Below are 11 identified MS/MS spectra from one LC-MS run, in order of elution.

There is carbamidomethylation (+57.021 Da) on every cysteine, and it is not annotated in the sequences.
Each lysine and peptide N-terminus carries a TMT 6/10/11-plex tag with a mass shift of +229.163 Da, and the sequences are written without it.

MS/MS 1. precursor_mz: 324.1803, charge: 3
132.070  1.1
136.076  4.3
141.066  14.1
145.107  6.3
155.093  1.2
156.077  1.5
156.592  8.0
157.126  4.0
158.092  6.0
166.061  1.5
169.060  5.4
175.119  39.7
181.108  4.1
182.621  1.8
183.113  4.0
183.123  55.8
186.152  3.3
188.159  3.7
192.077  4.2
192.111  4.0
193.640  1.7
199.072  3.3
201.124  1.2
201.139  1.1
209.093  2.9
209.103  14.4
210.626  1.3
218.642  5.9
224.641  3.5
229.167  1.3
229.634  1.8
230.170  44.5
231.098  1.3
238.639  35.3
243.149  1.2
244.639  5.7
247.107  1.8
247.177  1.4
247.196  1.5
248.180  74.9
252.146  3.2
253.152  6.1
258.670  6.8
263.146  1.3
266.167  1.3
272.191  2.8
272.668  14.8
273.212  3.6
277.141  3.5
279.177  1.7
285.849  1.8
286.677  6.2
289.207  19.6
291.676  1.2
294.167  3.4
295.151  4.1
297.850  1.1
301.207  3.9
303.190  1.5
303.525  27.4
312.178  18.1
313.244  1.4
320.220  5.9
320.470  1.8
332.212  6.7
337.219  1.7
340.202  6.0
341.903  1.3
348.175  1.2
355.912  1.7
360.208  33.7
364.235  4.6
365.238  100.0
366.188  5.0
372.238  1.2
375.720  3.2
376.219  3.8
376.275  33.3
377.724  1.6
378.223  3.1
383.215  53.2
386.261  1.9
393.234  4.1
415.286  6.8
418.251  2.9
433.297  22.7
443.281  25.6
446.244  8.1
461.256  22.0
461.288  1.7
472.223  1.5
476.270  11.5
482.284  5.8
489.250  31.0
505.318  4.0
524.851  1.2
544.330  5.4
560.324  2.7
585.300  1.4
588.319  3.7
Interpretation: AAATDHR
Estimated confidence: 0.90
Peaks accounted for:
230.170 → intact tag
175.119 → y1
443.281 → b3
312.178 → y2
156.592 → y2(2+)
415.286 → a3
158.092 → y1-NH3
544.330 → b4
295.151 → y2-NH3
301.207 → b1
273.212 → a1
294.167 → y2-H2O

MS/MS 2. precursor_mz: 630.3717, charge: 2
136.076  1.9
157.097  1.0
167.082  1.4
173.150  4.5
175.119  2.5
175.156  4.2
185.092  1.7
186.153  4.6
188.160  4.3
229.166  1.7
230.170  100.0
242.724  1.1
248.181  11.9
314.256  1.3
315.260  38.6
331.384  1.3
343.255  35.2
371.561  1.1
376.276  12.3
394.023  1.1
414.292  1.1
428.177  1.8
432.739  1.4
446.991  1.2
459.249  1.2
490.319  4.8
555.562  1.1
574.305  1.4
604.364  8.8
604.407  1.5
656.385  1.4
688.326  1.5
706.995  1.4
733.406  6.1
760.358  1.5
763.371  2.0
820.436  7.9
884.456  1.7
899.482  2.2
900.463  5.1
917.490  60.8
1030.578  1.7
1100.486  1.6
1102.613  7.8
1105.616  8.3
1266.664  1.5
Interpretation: IPSENNK
Estimated confidence: 0.99
Peaks accounted for:
230.170 → intact tag
917.490 → y6
315.260 → a1
343.255 → b1
376.276 → y1
604.364 → y3
820.436 → y5
733.406 → y4
900.463 → y6-NH3
490.319 → y2
899.482 → y6-H2O
428.177 → internal-PSEN
185.092 → internal-PS
656.385 → b4
167.082 → internal-PS-H2O
459.249 → y6(2+)
157.097 → internal-PS-CO

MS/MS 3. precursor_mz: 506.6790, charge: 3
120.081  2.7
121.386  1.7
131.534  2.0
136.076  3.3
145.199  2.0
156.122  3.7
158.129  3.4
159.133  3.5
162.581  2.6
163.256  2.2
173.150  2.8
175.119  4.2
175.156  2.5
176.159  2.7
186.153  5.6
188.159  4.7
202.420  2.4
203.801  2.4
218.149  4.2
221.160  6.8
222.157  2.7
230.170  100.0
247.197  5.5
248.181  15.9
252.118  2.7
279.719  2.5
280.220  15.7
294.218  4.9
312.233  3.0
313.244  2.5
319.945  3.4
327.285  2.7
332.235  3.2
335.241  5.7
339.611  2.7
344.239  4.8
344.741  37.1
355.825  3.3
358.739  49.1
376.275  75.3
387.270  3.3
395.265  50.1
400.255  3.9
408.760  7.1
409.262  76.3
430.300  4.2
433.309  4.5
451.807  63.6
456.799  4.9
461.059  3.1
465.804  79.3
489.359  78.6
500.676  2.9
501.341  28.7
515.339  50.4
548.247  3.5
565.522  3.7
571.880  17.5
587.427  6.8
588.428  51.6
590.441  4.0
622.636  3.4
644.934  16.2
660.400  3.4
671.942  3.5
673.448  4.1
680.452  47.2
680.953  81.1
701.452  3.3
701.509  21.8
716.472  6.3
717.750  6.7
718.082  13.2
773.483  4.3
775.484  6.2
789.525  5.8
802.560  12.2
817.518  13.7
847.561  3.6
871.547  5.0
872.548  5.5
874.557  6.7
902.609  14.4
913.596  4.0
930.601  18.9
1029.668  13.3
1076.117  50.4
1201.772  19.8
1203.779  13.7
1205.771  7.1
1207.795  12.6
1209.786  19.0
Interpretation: KETIVLK
Estimated confidence: 0.90
Alternative assignments: KETLVLK, 0.05
I/L variants: identical fragment masses.
Peaks accounted for (best match):
230.170 → intact tag
465.804 → b4(2+)
489.359 → y2
409.262 → b3(2+)
376.275 → y1
588.428 → y3
515.339 → b5(2+)
358.739 → b2(2+)
701.509 → y4
930.601 → b4
571.880 → b6(2+)
902.609 → a4
817.518 → b3
1029.668 → b5
802.560 → y5
587.427 → b1
716.472 → b2
789.525 → a3
456.799 → b4-H2O(2+)
294.218 → b1(2+)
913.596 → y6-H2O
400.255 → b3-H2O(2+)
500.676 → precursor-H2O(3+)

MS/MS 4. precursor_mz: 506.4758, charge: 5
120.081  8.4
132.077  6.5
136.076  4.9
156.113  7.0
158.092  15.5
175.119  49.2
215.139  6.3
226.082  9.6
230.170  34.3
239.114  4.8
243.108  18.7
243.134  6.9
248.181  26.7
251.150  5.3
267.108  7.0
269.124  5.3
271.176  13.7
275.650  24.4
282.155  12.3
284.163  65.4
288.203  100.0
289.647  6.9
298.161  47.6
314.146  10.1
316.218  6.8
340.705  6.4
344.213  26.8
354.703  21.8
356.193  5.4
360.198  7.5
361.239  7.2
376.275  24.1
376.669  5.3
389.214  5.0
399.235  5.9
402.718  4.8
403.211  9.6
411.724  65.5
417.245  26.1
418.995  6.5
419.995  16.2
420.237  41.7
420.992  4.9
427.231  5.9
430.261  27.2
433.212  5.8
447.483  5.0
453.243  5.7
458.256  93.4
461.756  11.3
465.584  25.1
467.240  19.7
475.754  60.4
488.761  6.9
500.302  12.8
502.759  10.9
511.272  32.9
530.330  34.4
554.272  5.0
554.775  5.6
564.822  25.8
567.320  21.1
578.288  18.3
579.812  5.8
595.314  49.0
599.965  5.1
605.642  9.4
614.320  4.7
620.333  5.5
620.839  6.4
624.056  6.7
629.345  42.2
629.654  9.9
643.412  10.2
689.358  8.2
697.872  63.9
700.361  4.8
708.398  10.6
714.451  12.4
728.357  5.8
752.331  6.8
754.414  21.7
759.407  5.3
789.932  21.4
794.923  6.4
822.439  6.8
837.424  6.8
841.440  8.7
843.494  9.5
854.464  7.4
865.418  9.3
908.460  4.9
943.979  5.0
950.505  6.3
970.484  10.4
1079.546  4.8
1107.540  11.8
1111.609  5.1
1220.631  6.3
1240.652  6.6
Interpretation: NNHLNQAIHEEREAIIELR
Estimated confidence: 0.99
Peaks accounted for:
288.203 → y2
458.256 → b2
411.724 → b5(2+)
697.872 → y11(2+)
475.754 → b6(2+)
175.119 → y1
595.314 → b3
298.161 → b3(2+)
629.345 → y10(2+)
530.330 → y4
230.170 → intact tag
511.272 → b7(2+)
430.261 → a2
344.213 → b1
417.245 → y3
564.822 → y9(2+)
465.584 → y11(3+)
354.703 → b4(2+)
754.414 → y12(2+)
789.932 → y13(2+)
567.320 → a3
467.240 → b6-NH3(2+)
243.108 → internal-NQ
578.288 → b3-NH3
158.092 → y1-NH3
271.176 → y2-NH3
500.302 → y8(2+)
714.451 → y6
502.759 → b7-NH3(2+)
708.398 → b4
643.412 → y5
314.146 → internal-NQA
403.211 → b5-NH3(2+)
843.494 → y7
605.642 → b13(3+)
689.358 → y11-NH3(2+)
267.108 → internal-HE
243.134 → internal-IE
289.647 → b3-NH3(2+)
822.439 → b5
316.218 → a1
1240.652 → y10-NH3
620.839 → y10-H2O(2+)+i
950.505 → b6
215.139 → internal-IE-CO
427.231 → internal-LNQA
399.235 → y3-H2O
620.333 → y10-H2O(2+)
356.193 → internal-LNQ
251.150 → internal-HL
1111.609 → y9-NH3
402.718 → b5-H2O(2+)
239.114 → internal-HE-CO

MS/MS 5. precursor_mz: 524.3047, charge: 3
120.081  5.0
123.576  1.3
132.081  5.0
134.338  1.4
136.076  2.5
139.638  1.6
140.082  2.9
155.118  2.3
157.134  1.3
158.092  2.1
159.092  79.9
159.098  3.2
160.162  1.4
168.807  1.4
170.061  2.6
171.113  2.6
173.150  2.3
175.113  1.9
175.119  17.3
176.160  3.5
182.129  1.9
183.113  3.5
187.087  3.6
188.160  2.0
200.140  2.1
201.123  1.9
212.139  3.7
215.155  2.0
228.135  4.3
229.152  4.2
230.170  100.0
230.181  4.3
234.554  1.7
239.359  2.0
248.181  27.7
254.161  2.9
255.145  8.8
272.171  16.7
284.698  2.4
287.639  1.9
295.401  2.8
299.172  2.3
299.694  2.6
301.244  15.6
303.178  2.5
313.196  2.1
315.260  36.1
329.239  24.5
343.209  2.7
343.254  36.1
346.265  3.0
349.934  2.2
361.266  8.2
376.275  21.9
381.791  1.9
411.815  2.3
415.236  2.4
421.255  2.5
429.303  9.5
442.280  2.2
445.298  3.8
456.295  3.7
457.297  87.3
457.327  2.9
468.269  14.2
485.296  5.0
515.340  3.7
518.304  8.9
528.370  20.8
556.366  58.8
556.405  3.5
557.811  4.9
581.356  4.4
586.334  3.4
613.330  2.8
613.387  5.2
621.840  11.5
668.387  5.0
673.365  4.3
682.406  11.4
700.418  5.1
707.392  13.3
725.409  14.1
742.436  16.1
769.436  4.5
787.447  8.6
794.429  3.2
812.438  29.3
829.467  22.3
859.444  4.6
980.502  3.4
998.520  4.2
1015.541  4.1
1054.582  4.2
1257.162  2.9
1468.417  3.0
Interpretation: VQVWSGSLGRPR
Estimated confidence: 0.99
Peaks accounted for:
230.170 → intact tag
457.297 → b2
159.092 → immonium W
556.366 → b3
329.239 → b1
829.467 → b5
528.370 → a3
175.119 → y1
272.171 → y2
301.244 → a1
468.269 → y4-NH3
621.840 → y11(2+)
429.303 → a2
518.304 → precursor-H2O(3+)
255.145 → y2-NH3
668.387 → y6-NH3
485.296 → y4
557.811 → y10(2+)
581.356 → y5-NH3
228.135 → internal-QV
998.520 → y9-NH3
1015.541 → y9
183.113 → internal-SL-H2O
254.161 → y2-H2O
613.330 → y11-NH3(2+)
343.209 → y6(2+)
171.113 → internal-LG
299.694 → y5(2+)
415.236 → y8(2+)
200.140 → internal-QV-CO
158.092 → y1-NH3
201.123 → internal-SL

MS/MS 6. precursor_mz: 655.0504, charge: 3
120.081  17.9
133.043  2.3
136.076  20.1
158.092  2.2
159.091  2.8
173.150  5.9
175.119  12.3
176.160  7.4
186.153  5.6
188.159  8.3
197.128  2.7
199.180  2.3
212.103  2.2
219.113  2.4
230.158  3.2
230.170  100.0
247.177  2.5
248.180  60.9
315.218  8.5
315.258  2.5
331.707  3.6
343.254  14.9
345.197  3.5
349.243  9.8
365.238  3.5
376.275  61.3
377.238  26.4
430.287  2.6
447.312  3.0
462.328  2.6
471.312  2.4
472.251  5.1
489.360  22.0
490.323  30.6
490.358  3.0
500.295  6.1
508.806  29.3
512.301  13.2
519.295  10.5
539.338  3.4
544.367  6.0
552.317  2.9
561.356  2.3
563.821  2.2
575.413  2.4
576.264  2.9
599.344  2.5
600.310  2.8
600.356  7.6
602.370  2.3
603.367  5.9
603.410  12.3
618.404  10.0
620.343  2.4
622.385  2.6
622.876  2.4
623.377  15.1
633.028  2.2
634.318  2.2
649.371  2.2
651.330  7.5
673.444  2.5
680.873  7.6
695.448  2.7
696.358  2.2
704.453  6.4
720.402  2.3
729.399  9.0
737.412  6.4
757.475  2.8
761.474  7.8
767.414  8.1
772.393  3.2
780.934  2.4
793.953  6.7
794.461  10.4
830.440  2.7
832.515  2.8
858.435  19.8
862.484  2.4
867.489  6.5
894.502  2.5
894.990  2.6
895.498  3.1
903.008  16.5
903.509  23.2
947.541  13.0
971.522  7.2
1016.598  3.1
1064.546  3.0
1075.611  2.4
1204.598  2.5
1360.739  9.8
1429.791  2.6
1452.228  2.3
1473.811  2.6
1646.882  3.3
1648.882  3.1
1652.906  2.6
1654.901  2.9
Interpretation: FLITGADQNRELK
Estimated confidence: 0.99
Peaks accounted for:
230.170 → intact tag
376.275 → y1
490.323 → b2
508.806 → y6(2+)
377.238 → b1
489.360 → y2
120.081 → immonium F
947.541 → b7
603.410 → b3
794.461 → y12(2+)+i
618.404 → y3
349.243 → a1
1360.739 → y10
761.474 → b5
680.873 → y10(2+)
793.953 → y12(2+)
737.412 → y11(2+)
704.453 → b4
500.295 → y6-NH3(2+)
1016.598 → y6
832.515 → b6
757.475 → y4-NH3
462.328 → a2
1473.811 → y11
1075.611 → b8
575.413 → a3
649.371 → precursor-NH3(3+)

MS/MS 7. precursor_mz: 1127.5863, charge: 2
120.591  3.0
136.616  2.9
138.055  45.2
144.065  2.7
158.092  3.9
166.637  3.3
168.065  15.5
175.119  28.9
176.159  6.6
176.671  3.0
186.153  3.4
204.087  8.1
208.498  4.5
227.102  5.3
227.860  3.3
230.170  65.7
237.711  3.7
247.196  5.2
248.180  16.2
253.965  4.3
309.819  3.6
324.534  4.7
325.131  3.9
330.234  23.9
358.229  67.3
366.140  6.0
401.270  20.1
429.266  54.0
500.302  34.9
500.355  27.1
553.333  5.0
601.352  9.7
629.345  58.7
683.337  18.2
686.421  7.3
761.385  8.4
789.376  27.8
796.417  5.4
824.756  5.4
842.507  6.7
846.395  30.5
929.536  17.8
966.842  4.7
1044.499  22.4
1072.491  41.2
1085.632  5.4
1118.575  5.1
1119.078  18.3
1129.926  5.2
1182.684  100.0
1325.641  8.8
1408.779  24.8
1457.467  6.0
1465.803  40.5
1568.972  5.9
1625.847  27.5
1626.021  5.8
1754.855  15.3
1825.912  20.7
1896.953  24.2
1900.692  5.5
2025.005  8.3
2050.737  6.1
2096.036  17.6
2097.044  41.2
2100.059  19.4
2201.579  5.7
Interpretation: QAAECGPEPGVSGVGELIVR
Estimated confidence: 0.99
Peaks accounted for:
1182.684 → y12
358.229 → b1
230.170 → intact tag
629.345 → b4
429.266 → b2
1072.491 → b8
1465.803 → y15
500.302 → b3
846.395 → b6
175.119 → y1
789.376 → b5
500.355 → y4
1408.779 → y14
1896.953 → y19
330.234 → a1
1044.499 → a8
1825.912 → y18
401.270 → a2
1119.078 → precursor-NH3(2+)
929.536 → y9
601.352 → a4
1325.641 → b11
761.385 → a5
686.421 → y6
842.507 → y8
1085.632 → y11
227.102 → internal-PE
1118.575 → precursor-H2O(2+)
158.092 → y1-NH3

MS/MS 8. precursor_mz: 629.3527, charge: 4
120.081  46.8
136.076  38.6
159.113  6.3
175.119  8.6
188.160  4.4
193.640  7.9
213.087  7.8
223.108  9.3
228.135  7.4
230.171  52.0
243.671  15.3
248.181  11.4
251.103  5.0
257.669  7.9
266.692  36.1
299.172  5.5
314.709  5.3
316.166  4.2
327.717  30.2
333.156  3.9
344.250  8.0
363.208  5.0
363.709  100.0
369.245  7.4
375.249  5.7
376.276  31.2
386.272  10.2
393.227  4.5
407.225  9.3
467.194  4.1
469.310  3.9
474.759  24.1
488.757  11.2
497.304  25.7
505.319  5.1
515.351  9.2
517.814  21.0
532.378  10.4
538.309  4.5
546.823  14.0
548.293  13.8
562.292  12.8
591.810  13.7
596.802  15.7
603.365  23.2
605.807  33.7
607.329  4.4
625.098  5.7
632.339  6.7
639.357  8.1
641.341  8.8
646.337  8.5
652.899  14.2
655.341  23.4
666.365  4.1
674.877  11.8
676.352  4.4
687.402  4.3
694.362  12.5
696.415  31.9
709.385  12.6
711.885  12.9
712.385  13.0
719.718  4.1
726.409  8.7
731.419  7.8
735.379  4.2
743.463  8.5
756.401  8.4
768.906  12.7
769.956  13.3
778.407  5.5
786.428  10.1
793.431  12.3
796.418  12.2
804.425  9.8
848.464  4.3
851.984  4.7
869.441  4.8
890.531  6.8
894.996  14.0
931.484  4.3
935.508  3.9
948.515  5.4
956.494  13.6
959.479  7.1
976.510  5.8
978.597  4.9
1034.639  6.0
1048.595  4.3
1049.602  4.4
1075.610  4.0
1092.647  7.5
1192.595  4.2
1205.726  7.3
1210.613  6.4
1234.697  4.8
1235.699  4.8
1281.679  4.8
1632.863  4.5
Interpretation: RQPDSYFSVLNAFIDRK
Estimated confidence: 0.99
Peaks accounted for:
363.709 → b4(2+)
230.171 → intact tag
120.081 → immonium F
136.076 → immonium Y
266.692 → y2(2+)
605.807 → b8(2+)
696.415 → y10(2+)
376.276 → y1
497.304 → b2-NH3
655.341 → b9(2+)
603.365 → y8(2+)
596.802 → b8-H2O(2+)
652.899 → y9(2+)
894.996 → y13(2+)
546.823 → y7(2+)
769.956 → y11(2+)
712.385 → b10(2+)+i
711.885 → b10(2+)
562.292 → b7(2+)
768.906 → b11(2+)
709.385 → b4-NH3
796.418 → b5-NH3
488.757 → b6(2+)
532.378 → y2
386.272 → b1
804.425 → b12(2+)
407.225 → b5(2+)
223.108 → internal-SY-CO
515.351 → y2-NH3
726.409 → b4
743.463 → y4-NH3
646.337 → b9-H2O(2+)
193.640 → b1(2+)
257.669 → b2(2+)
213.087 → internal-PD
1092.647 → y7
228.135 → internal-LN
1205.726 → y8
959.479 → b6-NH3
890.531 → y5-NH3
1210.613 → b8
976.510 → b6
625.098 → precursor-NH3(4+)
299.172 → internal-LNA
948.515 → a6
251.103 → internal-SY
978.597 → y6
869.441 → b13-NH3(2+)
538.309 → y7-NH3(2+)
1192.595 → b8-H2O
1075.610 → y7-NH3
333.156 → internal-NAF

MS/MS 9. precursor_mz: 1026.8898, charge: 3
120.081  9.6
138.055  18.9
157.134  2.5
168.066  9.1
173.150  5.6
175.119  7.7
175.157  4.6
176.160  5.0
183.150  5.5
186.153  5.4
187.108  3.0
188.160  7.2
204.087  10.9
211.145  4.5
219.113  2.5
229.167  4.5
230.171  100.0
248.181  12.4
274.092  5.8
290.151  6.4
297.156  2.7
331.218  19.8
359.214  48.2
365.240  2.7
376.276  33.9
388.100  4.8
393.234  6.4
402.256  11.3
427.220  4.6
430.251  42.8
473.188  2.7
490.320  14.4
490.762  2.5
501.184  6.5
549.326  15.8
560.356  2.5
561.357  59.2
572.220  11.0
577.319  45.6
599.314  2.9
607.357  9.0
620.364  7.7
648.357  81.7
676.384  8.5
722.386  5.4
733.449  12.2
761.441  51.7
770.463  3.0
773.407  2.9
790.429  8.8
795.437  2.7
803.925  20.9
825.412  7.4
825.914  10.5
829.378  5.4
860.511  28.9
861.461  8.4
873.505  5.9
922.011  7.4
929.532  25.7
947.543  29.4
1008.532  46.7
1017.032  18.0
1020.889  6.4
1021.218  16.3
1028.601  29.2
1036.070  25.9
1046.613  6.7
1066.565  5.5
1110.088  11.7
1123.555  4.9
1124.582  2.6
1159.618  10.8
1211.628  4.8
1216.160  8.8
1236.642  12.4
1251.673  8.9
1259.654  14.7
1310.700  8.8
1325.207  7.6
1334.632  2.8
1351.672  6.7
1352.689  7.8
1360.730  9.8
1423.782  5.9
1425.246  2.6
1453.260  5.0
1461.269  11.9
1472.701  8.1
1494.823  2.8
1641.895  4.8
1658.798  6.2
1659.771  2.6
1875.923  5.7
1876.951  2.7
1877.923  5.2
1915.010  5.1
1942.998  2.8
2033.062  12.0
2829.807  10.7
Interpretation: EAFAIVSVPLSEVRDLDFANDANK
Estimated confidence: 0.99
Peaks accounted for:
230.171 → intact tag
648.357 → b4
561.357 → y3
761.441 → b5
359.214 → b1
1008.532 → y7
577.319 → b3
430.251 → b2
376.276 → y1
947.543 → b7
1028.601 → b8-H2O
860.511 → b6
1036.070 → b17(2+)
929.532 → b7-H2O
803.925 → y12(2+)
331.218 → a1
1017.032 → y16(2+)
1021.218 → precursor-NH3(3+)
549.326 → a3
1259.654 → b21(2+)
490.320 → y2
1236.642 → y9
733.449 → a5
2033.062 → y16
1110.088 → y18(2+)
402.256 → a2
1159.618 → y19(2+)
1360.730 → y23(2+)
120.081 → immonium F
1251.673 → y21(2+)
790.429 → y5
1216.160 → y20(2+)
676.384 → y4
861.461 → y6
620.364 → a4
1325.207 → y22(2+)
922.011 → b15(2+)
1046.613 → b8
1351.672 → y10
290.151 → internal-AFA
1020.889 → precursor-H2O(3+)
1066.565 → y17(2+)
183.150 → internal-PL-CO
1123.555 → y8
427.220 → internal-PLSE
211.145 → internal-PL
187.108 → internal-VS
773.407 → y5-NH3
219.113 → internal-AF

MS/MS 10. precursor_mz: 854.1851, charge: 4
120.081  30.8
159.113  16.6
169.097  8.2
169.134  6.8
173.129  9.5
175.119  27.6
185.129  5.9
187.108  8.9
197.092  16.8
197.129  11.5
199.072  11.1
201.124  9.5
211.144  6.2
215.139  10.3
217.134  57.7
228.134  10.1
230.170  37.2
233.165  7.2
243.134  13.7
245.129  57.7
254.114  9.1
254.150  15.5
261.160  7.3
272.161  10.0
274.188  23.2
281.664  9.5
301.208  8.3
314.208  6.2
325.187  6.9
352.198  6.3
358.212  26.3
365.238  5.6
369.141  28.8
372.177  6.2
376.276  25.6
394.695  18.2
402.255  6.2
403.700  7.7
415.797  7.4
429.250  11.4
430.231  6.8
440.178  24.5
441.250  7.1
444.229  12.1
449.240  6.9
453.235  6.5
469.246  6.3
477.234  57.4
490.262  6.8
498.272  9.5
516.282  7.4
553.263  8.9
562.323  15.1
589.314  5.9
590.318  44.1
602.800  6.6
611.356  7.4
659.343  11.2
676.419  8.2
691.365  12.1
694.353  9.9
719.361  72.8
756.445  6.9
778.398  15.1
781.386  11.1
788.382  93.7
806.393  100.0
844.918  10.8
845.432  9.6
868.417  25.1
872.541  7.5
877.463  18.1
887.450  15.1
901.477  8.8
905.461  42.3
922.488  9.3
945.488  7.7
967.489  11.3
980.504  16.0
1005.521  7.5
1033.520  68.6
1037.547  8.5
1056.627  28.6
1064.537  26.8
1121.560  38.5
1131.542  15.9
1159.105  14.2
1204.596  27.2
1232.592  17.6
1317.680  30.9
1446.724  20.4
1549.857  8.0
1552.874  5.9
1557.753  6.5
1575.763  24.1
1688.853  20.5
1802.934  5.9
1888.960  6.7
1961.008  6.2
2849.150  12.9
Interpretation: SCLESVQPFLASILEELM(+15.99)GPVSSGFSEVR
Estimated confidence: 0.99
Peaks accounted for:
806.393 → b5
788.382 → b5-H2O
719.361 → b4
1033.520 → b7
217.134 → internal-PF-CO
245.129 → internal-PF
477.234 → b2
590.318 → b3
905.461 → b6
1121.560 → y11
230.170 → intact tag
1317.680 → y13-CH4SO
120.081 → immonium F
175.119 → y1
1204.596 → y12-CH4SO
1064.537 → y10
358.212 → internal-PFL
868.417 → y8
1575.763 → y15-CH4SO
274.188 → y2
1688.853 → y16-CH4SO
1446.724 → y14-CH4SO
877.463 → a6
159.113 → internal-SV-CO
254.150 → internal-GPV
887.450 → b6-H2O
562.323 → a3
778.398 → a5
243.134 → internal-LE
691.365 → a4
197.129 → internal-PV
429.250 → internal-PFLA
967.489 → y9
781.386 → y7
215.139 → internal-LE-CO
228.134 → internal-VQ
272.161 → internal-LAS
694.353 → y6
173.129 → internal-SI-CO
201.124 → internal-SI
187.108 → internal-SV
169.097 → internal-SV-H2O
1005.521 → a7
516.282 → internal-PFLAS
261.160 → internal-FL
233.165 → internal-FL-CO
449.240 → a2
325.187 → internal-VQP
490.262 → y4
169.134 → internal-PV-CO
1888.960 → y18-CH4SO
314.208 → internal-SIL
372.177 → internal-LEE
185.129 → internal-LA

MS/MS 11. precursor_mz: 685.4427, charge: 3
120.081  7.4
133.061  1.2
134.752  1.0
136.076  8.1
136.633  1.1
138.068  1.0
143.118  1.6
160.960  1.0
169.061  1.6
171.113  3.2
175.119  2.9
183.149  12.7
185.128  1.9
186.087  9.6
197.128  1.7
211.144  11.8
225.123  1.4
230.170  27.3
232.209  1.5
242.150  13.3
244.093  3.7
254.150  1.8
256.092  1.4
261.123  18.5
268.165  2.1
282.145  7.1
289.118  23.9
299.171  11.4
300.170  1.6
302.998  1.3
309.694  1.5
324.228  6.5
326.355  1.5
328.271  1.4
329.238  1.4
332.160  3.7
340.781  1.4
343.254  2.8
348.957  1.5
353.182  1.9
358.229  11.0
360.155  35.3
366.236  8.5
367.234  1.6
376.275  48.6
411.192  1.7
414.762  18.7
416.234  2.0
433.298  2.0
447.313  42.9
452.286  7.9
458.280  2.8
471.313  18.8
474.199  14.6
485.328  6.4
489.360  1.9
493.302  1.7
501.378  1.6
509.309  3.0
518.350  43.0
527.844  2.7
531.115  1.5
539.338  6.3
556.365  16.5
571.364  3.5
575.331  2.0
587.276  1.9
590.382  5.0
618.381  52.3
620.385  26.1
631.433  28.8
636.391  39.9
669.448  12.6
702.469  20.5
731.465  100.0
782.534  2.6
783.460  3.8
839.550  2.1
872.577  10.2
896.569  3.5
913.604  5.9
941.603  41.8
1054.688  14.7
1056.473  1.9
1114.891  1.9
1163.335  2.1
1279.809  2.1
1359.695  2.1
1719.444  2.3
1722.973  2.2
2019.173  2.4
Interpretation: QIFIPILQGLALAAK
Estimated confidence: 0.99
Peaks accounted for:
731.465 → b4
618.381 → b3
376.275 → y1
518.350 → y3
447.313 → y2
941.603 → b6
631.433 → y4
230.170 → intact tag
702.469 → y5
471.313 → b2
1054.688 → b7
242.150 → internal-LQ
183.149 → internal-IP-CO
211.144 → internal-IP
299.171 → internal-LQG
358.229 → b1
872.577 → y7
186.087 → internal-QG
452.286 → internal-PILQ
120.081 → immonium F
324.228 → internal-IPI
913.604 → a6
590.382 → a3
171.113 → internal-GL
509.309 → internal-PILQG
185.128 → internal-LA
143.118 → internal-GL-CO

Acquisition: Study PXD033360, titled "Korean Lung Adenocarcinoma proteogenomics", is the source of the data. Source species: Homo sapiens. The peptides result from digestion with trypsin. Fragment spectra were generated by HCD and measured on Q Exactive.